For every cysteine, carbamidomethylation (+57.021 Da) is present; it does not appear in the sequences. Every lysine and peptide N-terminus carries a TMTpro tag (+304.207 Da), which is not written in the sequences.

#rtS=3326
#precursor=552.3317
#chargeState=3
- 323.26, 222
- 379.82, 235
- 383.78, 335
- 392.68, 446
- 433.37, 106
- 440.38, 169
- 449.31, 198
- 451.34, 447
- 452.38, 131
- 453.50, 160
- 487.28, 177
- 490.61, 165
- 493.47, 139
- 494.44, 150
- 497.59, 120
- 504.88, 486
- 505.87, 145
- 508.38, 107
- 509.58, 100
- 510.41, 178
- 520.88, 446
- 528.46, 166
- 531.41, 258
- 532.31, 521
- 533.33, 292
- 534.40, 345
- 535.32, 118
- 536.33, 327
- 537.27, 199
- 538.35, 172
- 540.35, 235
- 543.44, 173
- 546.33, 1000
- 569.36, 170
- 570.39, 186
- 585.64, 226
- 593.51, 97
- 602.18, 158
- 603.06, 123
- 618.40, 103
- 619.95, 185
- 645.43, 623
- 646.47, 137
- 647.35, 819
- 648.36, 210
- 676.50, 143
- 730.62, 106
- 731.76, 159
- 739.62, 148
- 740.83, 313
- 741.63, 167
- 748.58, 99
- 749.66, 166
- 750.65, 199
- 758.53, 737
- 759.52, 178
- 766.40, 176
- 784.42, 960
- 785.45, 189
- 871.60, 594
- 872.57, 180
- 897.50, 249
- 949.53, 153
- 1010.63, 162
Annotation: 546.33 [y4] | 647.35 [y5 +T] | 784.42 [y6 +H] | 392.68 [y6 2+] | 897.50 [y7 +L] | 449.31 [y7 2+] | 1010.63 [y8 +L] | 433.37 [b1 +Q] | 532.31 [b2 +V] | 645.43 [b3 +I] | 758.53 [b4 +L] | 871.60 [b5 +L] | 504.88 [b6 2+ +H] | 619.95 [b8 2+ +TE] | 676.50 [b9 2+ +L] | 740.83 [b10 2+ +E] | 646.47 [b3 isotope] | 648.36 [y5 isotope] | 759.52 [b4 isotope] | 785.45 [y6 isotope] | 872.57 [b5 isotope]
Sequence: QVILLHTELER - firm, 99%
Molecular formula: C68[13C]7H128N18[15N]2O21; Calculated monoisotopic mass: 1653.9738 Da; Explained intensity: 51%; Bonds covered: 10 of 10; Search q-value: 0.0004; Source protein: Dephospho-CoA kinase domain-containing protein (DCAKD, Q8WVC6); Species: Homo sapiens; Precursor neutral mass: 1653.973 Da; Order not fixed by the main ion series: none

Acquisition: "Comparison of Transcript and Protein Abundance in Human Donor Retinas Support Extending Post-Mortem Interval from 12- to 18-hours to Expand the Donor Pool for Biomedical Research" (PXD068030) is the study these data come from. Sample: Homo sapiens. Experimental condition: material: retina (macular punch inferior to fovea); mixed in multiplex: post-mortem interval 12 h and 18 h, 7 donors; fraction: high pH fraction 26% acetonitrile. Protease for the digest: trypsin. Spectra from Orbitrap Eclipse, fragmentation method CID. Expect fragment mass errors of up to 0.5 m/z.